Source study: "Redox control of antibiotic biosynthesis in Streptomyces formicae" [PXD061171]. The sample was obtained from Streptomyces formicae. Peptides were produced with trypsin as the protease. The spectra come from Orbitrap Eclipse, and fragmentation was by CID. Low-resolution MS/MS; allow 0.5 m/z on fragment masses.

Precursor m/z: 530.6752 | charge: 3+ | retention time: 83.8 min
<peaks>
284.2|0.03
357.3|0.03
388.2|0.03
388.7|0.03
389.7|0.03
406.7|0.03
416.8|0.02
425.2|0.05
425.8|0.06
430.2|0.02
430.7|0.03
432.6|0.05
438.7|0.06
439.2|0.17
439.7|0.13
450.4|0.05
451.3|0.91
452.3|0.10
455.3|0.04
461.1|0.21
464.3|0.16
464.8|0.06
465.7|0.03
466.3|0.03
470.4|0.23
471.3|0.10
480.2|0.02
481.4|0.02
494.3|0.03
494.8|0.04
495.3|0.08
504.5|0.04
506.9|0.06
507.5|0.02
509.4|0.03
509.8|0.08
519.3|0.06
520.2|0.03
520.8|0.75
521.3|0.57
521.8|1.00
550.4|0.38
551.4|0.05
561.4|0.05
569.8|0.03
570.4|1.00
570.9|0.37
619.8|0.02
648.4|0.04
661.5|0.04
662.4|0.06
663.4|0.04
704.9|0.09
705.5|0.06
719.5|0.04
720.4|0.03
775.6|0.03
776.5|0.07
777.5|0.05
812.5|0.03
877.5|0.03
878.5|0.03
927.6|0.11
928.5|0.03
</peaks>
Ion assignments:
- y1, 451.3
- y2, 550.4
- y5, 877.5
- y5 2+, 439.2
- b2, 519.3
- b5, 812.5
- b6, 927.6
- b6 2+, 464.3
- b7 2+, 520.8
- b8 2+, 570.4
- y1 M+1, 452.3
- y2 M+1, 551.4
- b6 M+1, 928.5
Sequences that fit:
1) (tmtpro)-LTPPVDLVK(tmtpro) (very strong)
PTMs: a TMTpro tag on the N-terminus and a TMTpro tag on K9
Mass error: -0.7 ppm
Share of listed intensity explained: 46%
Backbone bonds with an ion: 6 of 8
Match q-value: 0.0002
Measured neutral mass: 1589.004 Da